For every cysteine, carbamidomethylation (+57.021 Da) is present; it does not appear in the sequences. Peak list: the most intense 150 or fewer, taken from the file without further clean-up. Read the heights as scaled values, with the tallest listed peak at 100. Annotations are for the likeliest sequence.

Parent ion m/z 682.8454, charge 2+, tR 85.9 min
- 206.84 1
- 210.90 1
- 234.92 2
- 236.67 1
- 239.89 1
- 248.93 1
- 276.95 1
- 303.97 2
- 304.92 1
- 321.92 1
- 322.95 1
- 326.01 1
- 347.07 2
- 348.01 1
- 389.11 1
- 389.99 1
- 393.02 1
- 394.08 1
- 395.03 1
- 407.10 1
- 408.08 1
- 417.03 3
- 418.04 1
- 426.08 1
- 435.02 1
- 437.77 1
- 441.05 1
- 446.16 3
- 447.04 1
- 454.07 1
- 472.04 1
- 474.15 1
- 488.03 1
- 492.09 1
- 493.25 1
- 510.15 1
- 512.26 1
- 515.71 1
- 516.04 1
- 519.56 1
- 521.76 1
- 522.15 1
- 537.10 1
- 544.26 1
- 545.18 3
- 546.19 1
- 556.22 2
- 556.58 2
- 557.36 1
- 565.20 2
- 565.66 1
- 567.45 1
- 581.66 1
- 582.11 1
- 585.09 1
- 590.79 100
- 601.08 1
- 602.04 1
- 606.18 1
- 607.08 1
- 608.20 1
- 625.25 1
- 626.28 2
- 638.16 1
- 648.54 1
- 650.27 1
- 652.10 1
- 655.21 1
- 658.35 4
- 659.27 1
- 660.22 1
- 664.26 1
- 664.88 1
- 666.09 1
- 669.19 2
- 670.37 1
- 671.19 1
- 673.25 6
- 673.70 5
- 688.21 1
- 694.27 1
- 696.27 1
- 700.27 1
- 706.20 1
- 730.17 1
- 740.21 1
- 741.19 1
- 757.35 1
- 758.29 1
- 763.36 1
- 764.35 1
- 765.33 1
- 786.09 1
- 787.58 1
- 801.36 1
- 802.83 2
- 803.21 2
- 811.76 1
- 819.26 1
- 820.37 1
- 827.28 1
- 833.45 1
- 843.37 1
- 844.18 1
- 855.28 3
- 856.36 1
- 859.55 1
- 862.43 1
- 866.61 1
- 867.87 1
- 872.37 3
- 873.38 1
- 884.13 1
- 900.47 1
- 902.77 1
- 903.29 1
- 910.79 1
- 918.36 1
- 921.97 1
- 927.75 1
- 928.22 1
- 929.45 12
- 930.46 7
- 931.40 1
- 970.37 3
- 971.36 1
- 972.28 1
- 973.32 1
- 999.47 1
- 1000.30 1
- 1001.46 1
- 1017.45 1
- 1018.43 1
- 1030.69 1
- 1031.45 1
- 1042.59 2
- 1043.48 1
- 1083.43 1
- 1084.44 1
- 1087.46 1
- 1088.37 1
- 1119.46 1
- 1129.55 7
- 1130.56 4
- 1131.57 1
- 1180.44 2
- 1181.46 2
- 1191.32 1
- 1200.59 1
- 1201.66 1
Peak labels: [(590.79, "y10++"), (673.70, "parent-H2O++"), (855.28, "y7"), (856.36, "y7 isotope"), (970.37, "y8"), (971.36, "y8 isotope"), (1180.44, "y10")]
Candidate: LAPLDDAFEFAR, 99%
Chemical formula: C63H93N15O19 | Precursor error: -0.7 ppm | Intensity explained: 43% | Cleavages seen: 3 of 11 | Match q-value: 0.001

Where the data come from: Biological source: Rhizobium cf. leguminosarum. The sample: material: whole cell lysate; treatment: sulfoquinovose. Proteolytic enzyme: trypsin. The instrument in this experiment was LTQ Orbitrap Elite; ions were fragmented by CID. Expect fragment mass errors of up to 0.5 m/z.